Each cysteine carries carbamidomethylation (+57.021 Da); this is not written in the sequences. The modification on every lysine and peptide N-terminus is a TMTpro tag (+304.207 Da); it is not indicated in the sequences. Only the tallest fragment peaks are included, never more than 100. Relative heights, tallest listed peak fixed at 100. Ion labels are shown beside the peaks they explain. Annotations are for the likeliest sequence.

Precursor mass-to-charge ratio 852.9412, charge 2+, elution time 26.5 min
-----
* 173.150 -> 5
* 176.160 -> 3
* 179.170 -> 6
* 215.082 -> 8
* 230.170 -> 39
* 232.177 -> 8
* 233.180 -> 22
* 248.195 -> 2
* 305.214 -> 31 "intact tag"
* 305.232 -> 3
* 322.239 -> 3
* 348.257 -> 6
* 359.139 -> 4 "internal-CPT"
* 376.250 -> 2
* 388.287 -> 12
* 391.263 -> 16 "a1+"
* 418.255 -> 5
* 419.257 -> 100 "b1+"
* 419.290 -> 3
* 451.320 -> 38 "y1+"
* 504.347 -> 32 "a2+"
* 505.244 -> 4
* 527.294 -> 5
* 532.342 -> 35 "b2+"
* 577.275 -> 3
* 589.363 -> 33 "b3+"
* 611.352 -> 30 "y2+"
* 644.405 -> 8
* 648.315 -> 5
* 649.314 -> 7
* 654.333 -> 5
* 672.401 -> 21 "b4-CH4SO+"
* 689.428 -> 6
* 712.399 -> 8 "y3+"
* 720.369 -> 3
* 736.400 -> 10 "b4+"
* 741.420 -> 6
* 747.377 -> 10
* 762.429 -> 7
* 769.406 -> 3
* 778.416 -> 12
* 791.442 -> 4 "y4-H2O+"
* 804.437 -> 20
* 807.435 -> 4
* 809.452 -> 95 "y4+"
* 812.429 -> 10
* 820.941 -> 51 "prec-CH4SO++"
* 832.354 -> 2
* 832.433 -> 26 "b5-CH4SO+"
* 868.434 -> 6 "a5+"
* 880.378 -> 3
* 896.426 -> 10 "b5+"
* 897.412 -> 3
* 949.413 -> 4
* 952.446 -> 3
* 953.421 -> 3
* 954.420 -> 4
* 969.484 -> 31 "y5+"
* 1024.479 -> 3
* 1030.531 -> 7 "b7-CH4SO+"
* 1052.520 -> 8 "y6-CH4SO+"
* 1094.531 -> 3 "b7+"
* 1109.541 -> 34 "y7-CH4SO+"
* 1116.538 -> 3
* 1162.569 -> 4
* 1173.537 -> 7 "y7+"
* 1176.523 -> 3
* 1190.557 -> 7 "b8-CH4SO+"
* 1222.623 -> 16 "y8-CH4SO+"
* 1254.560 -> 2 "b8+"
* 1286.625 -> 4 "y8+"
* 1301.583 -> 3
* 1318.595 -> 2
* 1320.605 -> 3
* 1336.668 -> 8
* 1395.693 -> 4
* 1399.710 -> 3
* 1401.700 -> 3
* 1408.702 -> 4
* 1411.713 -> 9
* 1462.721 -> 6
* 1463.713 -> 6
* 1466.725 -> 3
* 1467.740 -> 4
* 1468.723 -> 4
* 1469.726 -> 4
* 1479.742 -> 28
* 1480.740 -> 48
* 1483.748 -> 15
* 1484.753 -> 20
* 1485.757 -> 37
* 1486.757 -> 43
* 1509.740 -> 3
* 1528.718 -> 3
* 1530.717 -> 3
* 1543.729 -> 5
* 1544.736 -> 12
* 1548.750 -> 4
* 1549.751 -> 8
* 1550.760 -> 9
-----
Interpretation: NIGM(+15.99)CPTCK (99%)
Modified residues: oxidation on M4
Molecular formula: C58[13C]14H123N15[15N]4O21S3
Calculated mass: 1703.8654 Da
Precursor error: +1.4 ppm
Intensity explained: 53%
Bond coverage: 8 of 8
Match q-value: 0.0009
Species: Homo sapiens
Order not fixed by the main ion series: none

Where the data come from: The sample is from Homo sapiens. Conditions of this sample: material: cells; health: childhood B cell precursor acute lymphoblastic leukemia; extract: soluble protein after heat treatment; fraction: 56. Protease for the digest: trypsin. Tandem mass spectra were obtained on Q Exactive HF by means of HCD fragmentation.